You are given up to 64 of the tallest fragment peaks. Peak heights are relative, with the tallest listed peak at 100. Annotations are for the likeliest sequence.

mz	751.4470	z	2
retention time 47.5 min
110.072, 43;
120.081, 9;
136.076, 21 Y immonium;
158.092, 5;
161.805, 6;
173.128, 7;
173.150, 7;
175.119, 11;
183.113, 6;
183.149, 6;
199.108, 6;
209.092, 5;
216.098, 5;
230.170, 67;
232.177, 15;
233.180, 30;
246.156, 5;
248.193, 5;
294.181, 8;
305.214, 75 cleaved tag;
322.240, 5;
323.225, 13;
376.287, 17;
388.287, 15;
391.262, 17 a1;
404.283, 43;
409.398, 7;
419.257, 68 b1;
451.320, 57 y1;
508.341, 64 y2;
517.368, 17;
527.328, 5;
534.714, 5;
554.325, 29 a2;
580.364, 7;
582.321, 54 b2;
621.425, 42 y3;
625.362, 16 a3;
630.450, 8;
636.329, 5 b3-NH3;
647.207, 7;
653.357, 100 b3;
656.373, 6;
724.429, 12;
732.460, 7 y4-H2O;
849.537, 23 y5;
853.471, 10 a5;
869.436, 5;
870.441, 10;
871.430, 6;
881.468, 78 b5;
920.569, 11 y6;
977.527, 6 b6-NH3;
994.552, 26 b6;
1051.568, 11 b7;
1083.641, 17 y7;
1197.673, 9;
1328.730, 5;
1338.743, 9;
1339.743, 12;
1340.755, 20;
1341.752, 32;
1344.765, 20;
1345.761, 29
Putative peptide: [+304.2071]-NYAVELGK[+304.2071] - 99%
PTMs: a TMTpro tag on the N-terminus and a TMTpro tag on K8 | Calculated monoisotopic mass: 1500.8797 Da | Intensity explained: 56% | Backbone bonds with an ion: 6 of 7 | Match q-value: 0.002 | Observed mass: 1500.879 Da | Stretches of unproven order: V4-E5

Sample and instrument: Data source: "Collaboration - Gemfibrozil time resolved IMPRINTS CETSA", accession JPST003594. The sample was taken from Homo sapiens. PC3 cells treated with gemfibrozil or DMSO, heat-challenged at several temperatures, soluble proteins digested, TMT16 labelled and pooled per temperature, fractionated offline, analysed on a Q Exactive. The sample was digested using trypsin. Mass spectrometer: Q Exactive. Fragmentation method: HCD.